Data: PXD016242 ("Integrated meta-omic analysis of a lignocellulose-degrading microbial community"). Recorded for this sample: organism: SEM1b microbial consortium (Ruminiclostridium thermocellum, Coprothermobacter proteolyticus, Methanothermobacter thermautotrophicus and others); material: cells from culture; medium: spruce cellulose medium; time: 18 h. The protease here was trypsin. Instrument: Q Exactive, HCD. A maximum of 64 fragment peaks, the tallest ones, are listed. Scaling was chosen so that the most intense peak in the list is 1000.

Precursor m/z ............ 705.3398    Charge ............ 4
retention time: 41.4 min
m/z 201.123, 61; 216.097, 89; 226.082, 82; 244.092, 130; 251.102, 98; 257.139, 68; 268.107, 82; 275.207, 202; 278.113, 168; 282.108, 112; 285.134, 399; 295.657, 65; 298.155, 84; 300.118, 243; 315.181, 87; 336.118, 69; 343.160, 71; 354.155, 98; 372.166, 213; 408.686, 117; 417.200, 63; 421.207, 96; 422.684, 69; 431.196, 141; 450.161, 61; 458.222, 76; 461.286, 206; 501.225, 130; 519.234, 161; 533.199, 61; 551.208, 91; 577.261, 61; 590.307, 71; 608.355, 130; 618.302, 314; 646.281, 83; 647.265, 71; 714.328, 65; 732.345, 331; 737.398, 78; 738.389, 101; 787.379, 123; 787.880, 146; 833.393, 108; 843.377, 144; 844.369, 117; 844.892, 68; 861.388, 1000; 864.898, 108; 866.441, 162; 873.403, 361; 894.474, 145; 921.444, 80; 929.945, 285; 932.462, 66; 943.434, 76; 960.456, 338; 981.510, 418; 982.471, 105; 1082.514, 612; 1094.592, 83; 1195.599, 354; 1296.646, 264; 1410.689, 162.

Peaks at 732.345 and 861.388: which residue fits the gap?
That is a gap of 129.043, so it matches glutamate (E) (residue mass 129.043).

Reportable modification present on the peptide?
The answer is no.

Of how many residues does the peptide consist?
A total of 23 residues.

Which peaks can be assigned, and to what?
b7 (861.388); y8 (1082.514); b2 (285.134); y14 2+ (873.403); y9 (1195.599); b8 (960.456); b6 (732.345); b5 (618.302); y15 2+ (929.945); y10 (1296.646); b3 (372.166); y3 (461.286); y2 (275.207); int. YN (278.113); y6 (866.441); y11 (1410.689); b4 (519.234); y12 2+ isotope (787.880); b7-H2O (843.377); b7 2+ (431.196); b4-H2O (501.225); y4 (608.355); int. NE (244.092); y12 2+ (787.379); b7-NH3 (844.369); a7 (833.393); y14-NH3 2+ (864.898); b3-H2O (354.155); int. NT (216.097); int. WK (315.181); int. NE-H2O (226.082); y5 (737.398); b8-NH3 (943.434); a5 (590.307); int. VNE (343.160); b7-NH3 2+ (422.684); int. GDY (336.118); a2 (257.139); y13 2+ (844.892); a8 (932.462); b6-H2O (714.328); int. GDYN (450.161)

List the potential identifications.
#1 FHSFVNEVIGDYNTLTDEEFWKK (confidence 0.99)

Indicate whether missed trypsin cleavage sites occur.
Yes, 1: after K22.

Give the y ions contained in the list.
y2, y3, y4, y5, y6, y8, y9, y10, y11, y12, y13, y14 and y15.